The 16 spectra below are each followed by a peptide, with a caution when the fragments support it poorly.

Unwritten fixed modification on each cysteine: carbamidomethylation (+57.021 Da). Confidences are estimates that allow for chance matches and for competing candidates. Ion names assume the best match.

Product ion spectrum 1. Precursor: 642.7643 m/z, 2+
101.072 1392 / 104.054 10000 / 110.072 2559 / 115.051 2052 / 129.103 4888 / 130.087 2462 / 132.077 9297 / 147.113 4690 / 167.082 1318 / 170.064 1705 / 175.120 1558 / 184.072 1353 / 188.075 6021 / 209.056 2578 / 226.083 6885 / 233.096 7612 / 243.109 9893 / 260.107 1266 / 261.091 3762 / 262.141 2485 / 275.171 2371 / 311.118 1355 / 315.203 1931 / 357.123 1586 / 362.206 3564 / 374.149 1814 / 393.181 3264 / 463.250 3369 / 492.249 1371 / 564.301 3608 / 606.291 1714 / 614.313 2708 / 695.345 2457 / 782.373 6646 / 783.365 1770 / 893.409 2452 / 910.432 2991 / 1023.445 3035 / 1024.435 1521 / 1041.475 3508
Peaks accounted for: 147.11 (y1 +K), 262.14 (y2 +D), 393.18 (y3 +M), 492.25 (y4 +V), 606.29 (y5 +N), 1023.45 (y9), 261.09 (b2 +ME), 129.10 (y1-H2O), 130.09 (y1-NH3), 233.10 (a2), 104.05 (immonium M)
Matches: {"MESSNENVMDK via the M+1 peak": "95%"}
Modified residues: none
Source protein: Isoleucine--tRNA ligase, cytoplasmic (NCU03575, Q1K4T0)
Protein positions: 682-692
Precursor neutral mass: 1283.514 Da (M+1 peak)

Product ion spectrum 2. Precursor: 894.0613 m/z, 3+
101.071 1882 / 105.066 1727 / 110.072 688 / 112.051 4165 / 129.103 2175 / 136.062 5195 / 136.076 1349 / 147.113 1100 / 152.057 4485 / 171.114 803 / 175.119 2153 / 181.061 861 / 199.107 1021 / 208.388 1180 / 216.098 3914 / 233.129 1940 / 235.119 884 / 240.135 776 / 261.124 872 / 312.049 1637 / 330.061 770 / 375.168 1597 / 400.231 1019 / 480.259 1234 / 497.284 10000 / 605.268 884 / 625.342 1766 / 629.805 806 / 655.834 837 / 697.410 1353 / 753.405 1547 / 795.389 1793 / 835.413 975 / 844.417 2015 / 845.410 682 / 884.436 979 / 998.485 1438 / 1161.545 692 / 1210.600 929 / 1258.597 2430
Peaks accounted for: 175.12 (y1 +R), 400.23 (y3 +PQ), 497.28 (y4 +P), 625.34 (y5 +Q), 753.41 (y6 +Q), 884.44 (y7 +M), 998.49 (y8 +N), 1161.55 (y9 +Y), 1258.60 (y10 +P), 629.81 (y10 2+), 216.10 (b2 +SQ), 480.26 (y4-NH3), 171.11 (int(TP-CO)), 199.11 (int(TP)), 233.13 (int(PY-CO)), 261.12 (int(PY)), 375.17 (int(PYN)), 101.07 (immonium Q), 136.08 (immonium Y)
Matches: {"SQP[Oxidation]TPT[Phospho]QSAGNGAQPYNMQQPPQR via the M+1 peak": "45%", "SQPTP[Oxidation]T[Phospho]QSAGNGAQPYNMQQPPQR via the M+1 peak": "45%"}
Too few site-determining ions to place the modification firmly.
Source protein: non-specific serine/threonine protein kinase (ck-1b, V5IKR9)
Protein positions: 383-406
Precursor neutral mass: 2679.162 Da (M+1 peak)

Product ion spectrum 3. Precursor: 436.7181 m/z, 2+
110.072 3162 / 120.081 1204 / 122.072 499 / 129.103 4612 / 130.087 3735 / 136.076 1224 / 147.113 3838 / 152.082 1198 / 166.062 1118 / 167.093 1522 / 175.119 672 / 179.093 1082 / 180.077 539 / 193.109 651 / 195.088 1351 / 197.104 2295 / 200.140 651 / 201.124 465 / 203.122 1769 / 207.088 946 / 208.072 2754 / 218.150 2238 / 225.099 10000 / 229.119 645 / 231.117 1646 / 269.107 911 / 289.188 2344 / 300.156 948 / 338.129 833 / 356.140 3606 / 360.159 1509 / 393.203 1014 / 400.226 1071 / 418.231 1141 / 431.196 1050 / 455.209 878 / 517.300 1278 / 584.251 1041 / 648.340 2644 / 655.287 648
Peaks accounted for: 147.11 (y1 +K), 218.15 (y2 +A), 289.19 (y3 +A), 418.23 (y4 +E), 517.30 (y5 +V), 648.34 (y6 +M), 393.20 (y7 2+ +H), 225.10 (b2 +SH), 356.14 (b3 +M), 455.21 (b4 +V), 584.25 (b5 +E), 655.29 (b6 +A), 129.10 (y1-H2O), 130.09 (y1-NH3), 200.14 (y2-H2O), 201.12 (y2-NH3), 207.09 (b2-H2O), 338.13 (b3-H2O), 197.10 (a2), 203.12 (int(MV-CO)), 229.12 (int(VE)), 231.12 (int(MV)), 269.11 (int(HM)), 300.16 (int(VEA)), 360.16 (int(MVE)), 431.20 (int(MVEA)), 110.07 (immonium H)
Matches: {"SHMVEAAK": "99%"}
Modified residues: none
Source protein: 5-methyltetrahydropteroyltriglutamate--homocysteine S-methyltransferase (met-8, Q1K5P6)
Protein positions: 752-759
Precursor neutral mass: 871.422 Da

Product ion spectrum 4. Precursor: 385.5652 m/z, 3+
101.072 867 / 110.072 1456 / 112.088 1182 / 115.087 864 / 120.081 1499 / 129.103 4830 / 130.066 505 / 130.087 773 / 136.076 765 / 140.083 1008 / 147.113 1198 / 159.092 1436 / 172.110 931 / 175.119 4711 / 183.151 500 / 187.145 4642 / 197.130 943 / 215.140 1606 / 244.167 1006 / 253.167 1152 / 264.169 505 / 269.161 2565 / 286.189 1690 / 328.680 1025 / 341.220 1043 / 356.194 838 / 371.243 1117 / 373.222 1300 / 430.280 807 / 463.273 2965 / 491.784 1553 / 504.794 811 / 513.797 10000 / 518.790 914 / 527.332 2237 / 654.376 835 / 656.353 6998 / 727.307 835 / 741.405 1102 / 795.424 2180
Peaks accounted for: 286.19 (y2 +PR[Methyl]), 373.22 (y3 +S), 656.35 (y5 +PW), 328.68 (y5 2+), 463.27 (y7 2+ +IR), 513.80 (y8 2+ +T), 172.11 (y1-NH3), 269.16 (y2-NH3), 356.19 (y3-NH3), 795.42 (y6-NH3), 504.79 (y8-H2O 2+), 187.15 (int(TI-CO)), 197.13 (int(TI-H2O)), 215.14 (int(TI)), 371.24 (int(TIR)), 112.09 (immonium R-NH3), 159.09 (immonium W)
Matches: {"KTIRPWSPR[Methyl]": "80%", "other": "20%"}
Precursor neutral mass: 1153.674 Da

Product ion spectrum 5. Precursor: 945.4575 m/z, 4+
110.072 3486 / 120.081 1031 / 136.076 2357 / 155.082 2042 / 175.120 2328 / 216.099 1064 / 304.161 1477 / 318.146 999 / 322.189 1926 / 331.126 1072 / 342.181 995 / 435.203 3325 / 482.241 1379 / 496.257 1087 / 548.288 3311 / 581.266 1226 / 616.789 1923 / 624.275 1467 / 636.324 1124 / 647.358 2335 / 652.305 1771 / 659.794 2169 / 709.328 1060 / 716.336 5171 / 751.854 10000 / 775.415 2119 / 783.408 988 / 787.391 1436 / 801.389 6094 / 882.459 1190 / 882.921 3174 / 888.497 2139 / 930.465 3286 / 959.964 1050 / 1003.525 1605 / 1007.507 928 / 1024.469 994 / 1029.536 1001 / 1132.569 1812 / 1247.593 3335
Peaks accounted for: 175.12 (y1 +R), 304.16 (y2 +E), 435.20 (y3 +M), 548.29 (y4 +L), 647.36 (y5 +V), 775.42 (y6 +Q), 888.50 (y7 +L), 1003.53 (y8 +D), 1132.57 (y9 +E), 1247.59 (y10 +D), 930.47 (y16 2+), 1007.51 (y18 2+ +PG), 322.19 (b3 +LAH), 1024.47 (b10), 581.27 (b11 2+ +H), 616.79 (b12 2+ +A), 652.31 (b13 2+ +A), 716.34 (b14 2+ +Q), 751.85 (b15 2+ +A), 801.39 (b16 2+ +V), 882.92 (b17 2+ +Y), 959.96 (b19 2+ +PG), 155.08 (int(PG)), 318.15 (int(YPG)), 342.18 (int(PPF)), 496.26 (int(PGPPF)), 110.07 (immonium H), 120.08 (immonium F), 136.08 (immonium Y)
Matches: {"LAHGESAETQHAAQAVYPGPPFGTLDEDLQVLMER via the M+1 peak": "99%"}
Modified residues: none
Source protein: Regulatory protein suaprga1 (NCU06086, Q7S486)
Protein positions: 199-233
Precursor neutral mass: 3777.801 Da (M+1 peak)

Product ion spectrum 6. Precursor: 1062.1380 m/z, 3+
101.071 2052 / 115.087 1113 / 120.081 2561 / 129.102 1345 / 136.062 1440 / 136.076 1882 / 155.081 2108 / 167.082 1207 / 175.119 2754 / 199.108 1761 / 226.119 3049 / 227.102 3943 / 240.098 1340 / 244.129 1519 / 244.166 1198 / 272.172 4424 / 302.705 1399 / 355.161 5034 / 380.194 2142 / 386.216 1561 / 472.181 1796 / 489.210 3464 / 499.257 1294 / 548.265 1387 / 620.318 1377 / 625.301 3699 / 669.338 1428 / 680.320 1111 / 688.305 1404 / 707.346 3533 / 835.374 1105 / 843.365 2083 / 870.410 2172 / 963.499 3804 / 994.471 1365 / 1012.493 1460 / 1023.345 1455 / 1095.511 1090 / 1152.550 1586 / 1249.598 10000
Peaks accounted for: 175.12 (y1 +R), 272.17 (y2 +P), 386.22 (y3 +N), 620.32 (y5 +AY), 707.35 (y6 +S), 870.41 (y7 +Y), 1095.51 (y9 +PQ), 548.27 (y9 2+), 1152.55 (y10 +G), 1249.60 (y11 +P), 625.30 (y11 2+), 680.32 (y12-H2O 2+), 240.10 (b2-NH3), 994.47 (b10-H3PO4), 101.07 (a1), 155.08 (int(PG)), 199.11 (int(PE-CO)), 226.12 (int(PQ)), 227.10 (int(PE)), 355.16 (int(PEQ)), 380.19 (int(PGPQ)), 489.21 (int(PGYGN)), 120.08 (immonium F), 136.08 (immonium Y)
Matches: {"QQS[Phospho]PGPQFAAPGYGNPEQPGPQYSAYNPR via the M+1 peak": "60%", "QQSPGPQFAAPGY[Phospho]GNPEQPGPQYSAYNPR via the M+1 peak": "30%"}
Too few site-determining ions to place the modification firmly.
Source protein: pH-response regulator protein palI/prr-5 (prr-5, Q7SFN5)
Protein positions: 420-448
Precursor neutral mass: 3183.392 Da (M+1 peak)

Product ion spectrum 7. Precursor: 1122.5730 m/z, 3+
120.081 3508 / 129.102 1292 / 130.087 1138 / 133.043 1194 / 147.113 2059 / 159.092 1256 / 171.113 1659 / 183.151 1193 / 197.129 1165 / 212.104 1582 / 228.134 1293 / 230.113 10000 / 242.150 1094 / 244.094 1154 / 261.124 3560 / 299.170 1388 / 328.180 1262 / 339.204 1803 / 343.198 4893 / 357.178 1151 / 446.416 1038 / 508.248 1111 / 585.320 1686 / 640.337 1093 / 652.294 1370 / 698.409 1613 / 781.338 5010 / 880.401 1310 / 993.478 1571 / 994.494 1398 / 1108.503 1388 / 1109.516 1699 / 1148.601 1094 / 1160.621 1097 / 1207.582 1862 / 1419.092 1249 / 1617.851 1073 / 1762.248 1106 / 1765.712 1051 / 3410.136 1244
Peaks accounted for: 147.11 (y1 +K), 508.25 (y4 +ETM), 652.29 (y6 +SG), 781.34 (y7 +E), 880.40 (y8 +V), 993.48 (y9 +L), 1108.50 (y10 +D), 1207.58 (y11 +V), 230.11 (b2 +TQ), 343.20 (b3 +I), 585.32 (b5 +IE), 698.41 (b6 +L), 129.10 (y1-H2O), 130.09 (y1-NH3), 261.12 (y2-NH3), 212.10 (b2-H2O), 171.11 (int(LG)), 228.13 (int(GVA)), 242.15 (int(QI)), 244.09 (int(ADG)), 357.18 (int(ADGI)), 133.04 (immonium C(cam)), 1109.52 (y10 13C)
Matches: {"TQIIELSGSVEAACALGVADGIVDLVESGETMK via the M+3 peak": "90%"}
Modified residues: only the fixed ones
Source protein: ATP phosphoribosyltransferase (his-2, Q7SDF1)
Protein positions: 185-217
Precursor neutral mass: 3364.697 Da (M+3 peak)

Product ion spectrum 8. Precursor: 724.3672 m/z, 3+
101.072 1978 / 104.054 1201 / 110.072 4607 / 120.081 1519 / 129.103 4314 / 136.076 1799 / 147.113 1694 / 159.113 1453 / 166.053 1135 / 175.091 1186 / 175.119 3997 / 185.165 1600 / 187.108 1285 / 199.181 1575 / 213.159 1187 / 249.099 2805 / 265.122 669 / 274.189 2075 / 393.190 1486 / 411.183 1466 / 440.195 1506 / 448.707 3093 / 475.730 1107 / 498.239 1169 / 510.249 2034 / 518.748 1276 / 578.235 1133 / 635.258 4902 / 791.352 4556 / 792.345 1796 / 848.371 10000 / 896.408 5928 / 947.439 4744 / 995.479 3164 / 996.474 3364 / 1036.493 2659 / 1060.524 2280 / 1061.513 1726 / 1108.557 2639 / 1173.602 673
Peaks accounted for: 175.12 (y1 +R), 578.24 (y4 +CNE), 635.26 (y5 +G), 791.35 (y7 +GV), 848.37 (y8 +G), 947.44 (y9 +V), 1060.52 (y10 +I), 1173.60 (y11 +L), 411.18 (b4), 510.25 (b5 +V), 896.41 (b9), 448.71 (b9 2+), 995.48 (b10 +V), 498.24 (b10 2+), 1108.56 (b11 +L), 440.20 (b9-NH3 2+), 175.09 (a2), 185.17 (int(VL-CO)), 213.16 (int(VL)), 101.07 (immonium Q), 104.05 (immonium M), 110.07 (immonium H), 996.47 (b10 13C)
Matches: {"AMAHVGSNQVLIVGGVGCNER via the M+3 peak": "99%"}
Modified residues: only the fixed ones
Source protein: tRNA N6-adenosine threonylcarbamoyltransferase (gpe-1, Q7S745)
Protein positions: 267-287
Precursor neutral mass: 2170.080 Da (M+3 peak)

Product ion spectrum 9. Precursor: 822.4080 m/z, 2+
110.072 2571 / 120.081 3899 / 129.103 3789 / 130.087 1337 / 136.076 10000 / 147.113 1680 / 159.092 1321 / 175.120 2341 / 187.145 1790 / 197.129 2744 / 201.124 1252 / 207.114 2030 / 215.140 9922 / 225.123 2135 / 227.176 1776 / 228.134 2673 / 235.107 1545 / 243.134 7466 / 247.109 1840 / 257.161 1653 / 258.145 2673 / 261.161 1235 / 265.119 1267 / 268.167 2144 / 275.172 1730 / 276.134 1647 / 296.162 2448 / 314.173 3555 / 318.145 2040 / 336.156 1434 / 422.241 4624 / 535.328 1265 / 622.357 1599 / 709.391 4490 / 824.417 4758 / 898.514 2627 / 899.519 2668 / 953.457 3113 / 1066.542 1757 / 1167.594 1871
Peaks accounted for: 147.11 (y1 +K), 275.17 (y2 +Q), 422.24 (y3 +F), 535.33 (y4 +L), 622.36 (y5 +S), 709.39 (y6 +S), 824.42 (y7 +N[Deamidated]), 953.46 (y8 +E), 1066.54 (y9 +L), 1167.59 (y10 +T), 243.13 (b2 +EL), 314.17 (b3 +A), 129.10 (y1-H2O), 130.09 (y1-NH3), 257.16 (y2-H2O), 258.15 (y2-NH3), 225.12 (b2-H2O), 296.16 (b3-H2O), 215.14 (a2), 201.12 (int(SL)), 207.11 (int(AY-CO)), 235.11 (int(AY)), 247.11 (int(YT-H2O)), 261.16 (int(LF)), 265.12 (int(YT)), 276.13 (int(FQ)), 318.15 (int(AYT-H2O)), 336.16 (int(AYT)), 120.08 (immonium F), 136.08 (immonium Y)
Matches: {"ELAYTLEN[Deamidated]SSLFQK": "99%"}
Modified residues: deamidation on N8
Source protein: NADP-specific glutamate dehydrogenase (gdh, P00369)
Protein positions: 16-29
Precursor neutral mass: 1642.801 Da

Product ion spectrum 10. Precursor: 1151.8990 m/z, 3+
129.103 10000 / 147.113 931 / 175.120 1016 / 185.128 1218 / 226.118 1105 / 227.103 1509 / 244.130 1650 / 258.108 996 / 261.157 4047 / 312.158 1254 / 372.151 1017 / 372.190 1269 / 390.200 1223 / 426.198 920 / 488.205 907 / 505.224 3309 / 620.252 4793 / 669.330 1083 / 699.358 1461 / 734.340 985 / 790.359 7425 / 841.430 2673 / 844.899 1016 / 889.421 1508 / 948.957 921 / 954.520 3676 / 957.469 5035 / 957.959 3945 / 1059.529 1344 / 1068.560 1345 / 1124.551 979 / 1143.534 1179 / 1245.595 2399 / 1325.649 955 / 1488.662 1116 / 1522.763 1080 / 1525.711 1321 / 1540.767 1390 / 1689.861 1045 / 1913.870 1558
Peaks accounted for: 147.11 (y1 +K), 261.16 (y2 +N), 390.20 (y3 +E), 505.22 (y4 +D), 620.25 (y5 +D), 790.36 (y7 +GI), 889.42 (y8 +V), 1059.53 (y10 +GL), 1245.60 (y12 +GE), 957.47 (y18 2+), 699.36 (b6), 841.43 (b8 +AA), 954.52 (b9 +L), 1068.56 (b10 +N), 1325.65 (b12 +QE), 129.10 (y1-H2O), 244.13 (y2-NH3), 372.19 (y3-H2O), 488.21 (y4-NH3), 948.96 (y18-NH3 2+), 1522.76 (b14-NH3), 1124.55 (b21-NH3 2+), 185.13 (int(LA)), 227.10 (int(PE)), 258.11 (int(EQ)), 372.15 (int(NQE)), 426.20 (int(PEAQ))
Matches: {"KLAEEQAALNQEVDPEAQDKGEGLVGIDDENK via the M+1 peak": "80%", "KLAEEQAALNQEVDPEAQ[Deamidated]DKGEGLVGIDDENK": "10%"}
Either deamidation, or the instrument picked a heavier isotope.
Source protein: asparagine synthase (glutamine-hydrolyzing) (NCU04303, Q1K728)
Protein positions: 257-288
Precursor neutral mass: 3452.675 Da (M+1 peak)

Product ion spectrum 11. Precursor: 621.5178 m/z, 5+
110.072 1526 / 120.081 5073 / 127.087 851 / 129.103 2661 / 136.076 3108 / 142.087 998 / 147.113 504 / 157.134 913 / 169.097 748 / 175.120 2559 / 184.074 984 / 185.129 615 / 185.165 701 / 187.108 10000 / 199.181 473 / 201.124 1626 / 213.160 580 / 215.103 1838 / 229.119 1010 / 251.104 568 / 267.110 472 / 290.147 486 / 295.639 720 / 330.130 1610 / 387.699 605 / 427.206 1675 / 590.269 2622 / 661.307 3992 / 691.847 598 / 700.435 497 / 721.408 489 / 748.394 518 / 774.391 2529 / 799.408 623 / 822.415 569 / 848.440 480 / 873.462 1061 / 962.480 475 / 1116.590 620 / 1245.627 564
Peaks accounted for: 175.12 (y1 +R), 290.15 (y2 +D), 427.21 (y3 +H), 590.27 (y4 +Y), 295.64 (y4 2+), 661.31 (y5 +A), 774.39 (y6 +L), 387.70 (y6 2+), 873.46 (y7 +V), 1116.59 (y10 +SGV), 1245.63 (y11 +E), 691.85 (y12 2+ +H), 748.39 (y13 2+ +L), 215.10 (b2 +DV), 330.13 (b3 +D), 962.48 (b8), 187.11 (a2), 157.13 (int(AL-CO)), 185.13 (int(AL)), 185.17 (int(VL-CO)), 201.12 (int(DL-CO)), 213.16 (int(VL)), 229.12 (int(DL)), 267.11 (int(HE)), 110.07 (immonium H), 120.08 (immonium F), 136.08 (immonium Y)
Matches: {"DVDLLKDYFDALAQLHESGVVLAYHDR via the M+1 peak": "95%"}
Modified residues: none
Source protein: Phosphoribosylformylglycinamidine synthase (NCU08685, Q7S8V0)
Protein positions: 901-927
Precursor neutral mass: 3102.553 Da (M+1 peak)

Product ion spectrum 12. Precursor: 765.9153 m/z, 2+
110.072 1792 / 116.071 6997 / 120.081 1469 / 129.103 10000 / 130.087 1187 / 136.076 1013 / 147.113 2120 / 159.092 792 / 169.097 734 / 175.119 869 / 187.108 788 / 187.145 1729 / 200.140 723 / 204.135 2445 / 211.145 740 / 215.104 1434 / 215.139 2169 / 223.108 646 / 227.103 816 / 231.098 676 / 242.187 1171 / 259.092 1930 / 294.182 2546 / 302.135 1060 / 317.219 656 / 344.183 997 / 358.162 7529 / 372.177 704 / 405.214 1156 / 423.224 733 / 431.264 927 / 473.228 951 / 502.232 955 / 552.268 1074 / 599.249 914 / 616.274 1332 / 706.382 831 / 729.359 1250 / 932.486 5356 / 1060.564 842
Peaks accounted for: 147.11 (y1 +K), 204.14 (y2 +G), 317.22 (y3 +I), 431.26 (y4 +N), 932.49 (y8), 215.10 (b2 +VD), 358.16 (b3 +E[Methyl]), 129.10 (y1-H2O), 130.09 (y1-NH3), 187.11 (a2), 372.18 (int(DE[Methyl]L)), 502.23 (int(PEFQ)), 616.27 (int(PEFQN)), 729.36 (int(PEFQNI)), 120.08 (immonium F)
Matches: {"VDE[Methyl]LKPEFQNIGK": "90%"}
Modified residues: methylation on E3
Source protein: Small ribosomal subunit protein RACK1 (cpc-2, Q01369)
Protein positions: 267-279
Precursor neutral mass: 1529.816 Da

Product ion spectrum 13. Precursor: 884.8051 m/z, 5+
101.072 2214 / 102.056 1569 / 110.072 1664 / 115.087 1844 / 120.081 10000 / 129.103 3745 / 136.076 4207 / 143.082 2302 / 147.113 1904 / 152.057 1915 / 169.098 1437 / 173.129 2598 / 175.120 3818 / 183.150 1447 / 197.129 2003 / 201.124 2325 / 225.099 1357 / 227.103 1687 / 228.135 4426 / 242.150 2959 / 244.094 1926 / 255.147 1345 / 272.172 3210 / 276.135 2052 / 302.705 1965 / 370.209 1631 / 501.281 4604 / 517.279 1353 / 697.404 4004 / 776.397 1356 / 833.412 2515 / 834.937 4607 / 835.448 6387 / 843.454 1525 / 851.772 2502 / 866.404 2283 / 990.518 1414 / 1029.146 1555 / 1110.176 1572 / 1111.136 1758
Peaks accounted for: 175.12 (y1 +R), 272.17 (y2 +P), 501.28 (y4 +TQ), 697.40 (y6 +PV), 143.08 (b2 +AA), 242.15 (b3 +V), 370.21 (b4 +Q), 517.28 (b5 +F), 255.15 (y2-NH3), 843.45 (y15-H3PO4 2+), 115.09 (a2), 276.14 (int(FGA)), 101.07 (immonium Q), 102.06 (immonium E), 120.08 (immonium F)
Matches: {"AAVQFGAFSLNEEDDIDGDREEPETRPQPPQDS[Phospho]PVTQPR via the M+2 peak": "55%", "other": "45%"}
Precursor neutral mass: 4418.989 Da (M+2 peak)

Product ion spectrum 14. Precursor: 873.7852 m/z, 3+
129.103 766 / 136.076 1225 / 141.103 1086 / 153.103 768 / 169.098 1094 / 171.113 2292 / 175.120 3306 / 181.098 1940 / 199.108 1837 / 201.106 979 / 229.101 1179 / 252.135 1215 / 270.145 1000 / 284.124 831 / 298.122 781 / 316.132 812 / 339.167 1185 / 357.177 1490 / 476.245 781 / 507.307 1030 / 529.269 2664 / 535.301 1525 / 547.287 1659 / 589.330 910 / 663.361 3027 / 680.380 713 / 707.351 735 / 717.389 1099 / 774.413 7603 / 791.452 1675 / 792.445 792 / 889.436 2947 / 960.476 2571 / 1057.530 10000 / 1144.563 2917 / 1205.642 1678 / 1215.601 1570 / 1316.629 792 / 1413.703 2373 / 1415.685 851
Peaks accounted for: 175.12 (y1 +R), 476.25 (y4 +SVD), 547.29 (y5 +A), 717.39 (y7 +GL), 774.41 (y8 +G), 889.44 (y9 +D), 960.48 (y10 +A), 1057.53 (y11 +P), 529.27 (y11 2+), 1144.56 (y12 +S), 1215.60 (y13 +A), 1316.63 (y14 +T), 1413.70 (y15 +P), 707.35 (y15 2+), 171.11 (b2 +IG), 535.30 (b5 +INH), 663.36 (b6 +Q), 791.45 (b7 +K), 1205.64 (b11), 153.10 (b2-H2O), 507.31 (a5), 141.10 (int(PA-CO)), 169.10 (int(PA)), 181.10 (int(PT-H2O)), 199.11 (int(PT)), 201.11 (int(PM-CO)), 229.10 (int(PM)), 252.14 (int(PTA-H2O)), 270.15 (int(PTA)), 284.12 (int(PAD)), 298.12 (int(PMS-H2O)), 316.13 (int(PMS)), 357.18 (int(PTAS))
Matches: {"IGINHQKPMSVPTASPADGGLASVDR via the M+1 peak": "99%"}
Modified residues: none
Source protein: Tubulin alpha-A chain (tba-1, P38668)
Protein positions: 354-379
Precursor neutral mass: 2618.334 Da (M+1 peak)

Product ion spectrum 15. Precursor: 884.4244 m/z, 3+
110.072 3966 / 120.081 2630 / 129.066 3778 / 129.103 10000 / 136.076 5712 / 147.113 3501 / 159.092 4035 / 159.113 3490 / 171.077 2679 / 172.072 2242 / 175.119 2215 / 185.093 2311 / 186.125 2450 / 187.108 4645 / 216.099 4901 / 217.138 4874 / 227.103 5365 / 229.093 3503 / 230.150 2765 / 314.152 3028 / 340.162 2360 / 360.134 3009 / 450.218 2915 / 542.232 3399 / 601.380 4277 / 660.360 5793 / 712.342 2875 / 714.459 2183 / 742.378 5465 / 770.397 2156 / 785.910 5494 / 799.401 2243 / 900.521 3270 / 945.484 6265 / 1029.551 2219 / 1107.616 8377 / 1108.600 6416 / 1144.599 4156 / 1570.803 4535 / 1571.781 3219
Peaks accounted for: 147.11 (y1 +K), 601.38 (y5), 714.46 (y6 +I), 900.52 (y8 +GE), 1029.55 (y9 +E), 1144.60 (y10 +D), 1570.80 (y14), 785.91 (y14 2+), 216.10 (b2 +TN), 129.10 (y1-H2O)
Matches: {"TNGDSTESSSLPSLEDEGEIGQLRK via the M+2 peak": "90%"}
Modified residues: none
Source protein: RNA polymerase II degradation factor 1 (NCU07282, Q7S985)
Protein positions: 35-59
Precursor neutral mass: 2650.251 Da (M+2 peak)

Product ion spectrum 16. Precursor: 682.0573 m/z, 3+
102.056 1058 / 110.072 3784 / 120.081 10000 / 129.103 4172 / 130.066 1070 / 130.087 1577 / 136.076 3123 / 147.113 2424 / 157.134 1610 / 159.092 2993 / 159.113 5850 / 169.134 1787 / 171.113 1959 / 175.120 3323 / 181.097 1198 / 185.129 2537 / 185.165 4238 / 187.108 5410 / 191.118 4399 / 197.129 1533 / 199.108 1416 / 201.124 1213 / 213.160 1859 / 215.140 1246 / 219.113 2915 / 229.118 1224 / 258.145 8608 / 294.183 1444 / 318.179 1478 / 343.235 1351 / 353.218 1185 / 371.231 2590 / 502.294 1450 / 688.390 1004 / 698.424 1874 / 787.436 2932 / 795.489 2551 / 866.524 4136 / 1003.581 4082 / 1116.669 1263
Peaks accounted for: 175.12 (y1 +R), 795.49 (y7), 866.52 (y8 +A), 1003.58 (y9 +H), 502.29 (y9 2+), 1116.67 (y10 +L), 688.39 (y13 2+ +MGA), 787.44 (y15 2+ +PT), 187.11 (b2 +SV), 258.15 (b3 +A), 371.23 (b4 +L), 353.22 (b4-H2O), 159.11 (a2), 343.24 (a4), 157.13 (int(AL-CO)), 169.13 (int(VP-CO)), 171.11 (int(VA)), 181.10 (int(PT-H2O)), 185.13 (int(AL)), 185.17 (int(LV-CO)), 197.13 (int(VP)), 199.11 (int(PT)), 201.12 (int(LS)), 213.16 (int(LV)), 110.07 (immonium H)
Matches: {"SVALVPTMGALHAGHLSLIR via the M+1 peak": "99%"}
Modified residues: none
Source protein: Pantoate--beta-alanine ligase (pan-4, Q7S8P2)
Protein positions: 124-143
Precursor neutral mass: 2043.150 Da (M+1 peak)

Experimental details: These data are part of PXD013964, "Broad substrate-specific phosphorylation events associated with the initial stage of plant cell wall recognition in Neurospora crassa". Source organism: Neurospora crassa. The protease used was trypsin. Run on Q Exactive.